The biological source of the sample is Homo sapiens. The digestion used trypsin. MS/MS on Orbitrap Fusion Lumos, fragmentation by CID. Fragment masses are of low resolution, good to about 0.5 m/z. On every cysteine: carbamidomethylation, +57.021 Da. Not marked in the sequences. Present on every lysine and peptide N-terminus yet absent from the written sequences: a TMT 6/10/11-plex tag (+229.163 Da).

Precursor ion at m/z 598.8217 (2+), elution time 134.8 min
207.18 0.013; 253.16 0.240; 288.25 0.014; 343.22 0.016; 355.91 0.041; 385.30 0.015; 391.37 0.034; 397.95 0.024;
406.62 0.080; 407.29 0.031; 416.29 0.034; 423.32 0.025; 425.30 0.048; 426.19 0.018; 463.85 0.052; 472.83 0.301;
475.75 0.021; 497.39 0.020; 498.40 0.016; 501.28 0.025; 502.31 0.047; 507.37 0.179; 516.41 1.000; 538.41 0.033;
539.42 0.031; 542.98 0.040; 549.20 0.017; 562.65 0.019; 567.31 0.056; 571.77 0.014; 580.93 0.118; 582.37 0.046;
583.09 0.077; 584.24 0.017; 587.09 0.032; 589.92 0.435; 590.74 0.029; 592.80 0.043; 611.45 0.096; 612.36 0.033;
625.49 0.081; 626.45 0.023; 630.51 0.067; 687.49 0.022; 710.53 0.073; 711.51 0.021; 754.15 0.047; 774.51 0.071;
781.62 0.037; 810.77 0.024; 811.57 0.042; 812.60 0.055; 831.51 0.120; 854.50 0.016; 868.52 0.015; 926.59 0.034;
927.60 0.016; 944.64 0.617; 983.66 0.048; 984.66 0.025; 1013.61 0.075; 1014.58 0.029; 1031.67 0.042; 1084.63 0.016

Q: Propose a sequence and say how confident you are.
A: ISAEGSGLSF
Confidence in the match: 99%

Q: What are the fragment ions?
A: y2 at 253.16; y4 at 423.32; b3 at 501.28; y6 at 567.31; prec-H2O++ at 589.92; b4 at 630.51; b5 at 687.49; b6 at 774.51; b7 at 831.51; b8-H2O at 926.59; b8 at 944.64; b9-H2O at 1013.61; b9-H2O isotope at 1014.58; b9 at 1031.67

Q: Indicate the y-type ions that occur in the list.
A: y2, y4 and y6.